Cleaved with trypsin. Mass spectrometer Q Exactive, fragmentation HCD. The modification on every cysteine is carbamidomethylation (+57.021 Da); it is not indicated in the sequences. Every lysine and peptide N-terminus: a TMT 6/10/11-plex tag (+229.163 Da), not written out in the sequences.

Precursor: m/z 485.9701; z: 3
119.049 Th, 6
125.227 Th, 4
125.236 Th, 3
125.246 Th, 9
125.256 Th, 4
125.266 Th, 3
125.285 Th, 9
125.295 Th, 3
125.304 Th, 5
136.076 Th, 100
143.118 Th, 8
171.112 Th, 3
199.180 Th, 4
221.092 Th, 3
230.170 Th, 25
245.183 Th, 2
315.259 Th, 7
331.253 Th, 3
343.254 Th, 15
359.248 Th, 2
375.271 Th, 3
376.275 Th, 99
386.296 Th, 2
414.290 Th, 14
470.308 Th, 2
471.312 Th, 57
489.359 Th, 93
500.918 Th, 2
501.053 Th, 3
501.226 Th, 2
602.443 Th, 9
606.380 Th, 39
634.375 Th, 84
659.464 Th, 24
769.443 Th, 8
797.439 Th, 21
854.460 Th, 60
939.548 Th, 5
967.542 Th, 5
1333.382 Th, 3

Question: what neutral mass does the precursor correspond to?
From (m/z − 1.00728) × 3 we get 1454.888 Da.

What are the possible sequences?
LAGYYGLLK
Probability: 99%
Other possibilities: none close

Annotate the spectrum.
- 136.076: Y immonium
- 376.275: y1
- 489.359: y2
- 634.375: b4
- 854.460: b6
- 471.312: b3
- 606.380: a4
- 230.170: intact tag
- 659.464: y4
- 797.439: b5
- 343.254: b1
- 414.290: b2
- 602.443: y3
- 769.443: a5
- 143.118: int(GL-CO)
- 315.259: a1
- 939.548: a7
- 967.542: b7
- 221.092: int(GY)
- 171.112: int(GL)
- 245.183: y2++
- 386.296: a2
- 359.248: y1-NH3

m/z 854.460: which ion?
The peak at m/z 854.460 belongs to b6, i.e. the first 6 residues (LAGYYG), charge 1+.

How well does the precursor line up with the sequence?
m/z (calc) = 485.9707; error = -1.2 ppm.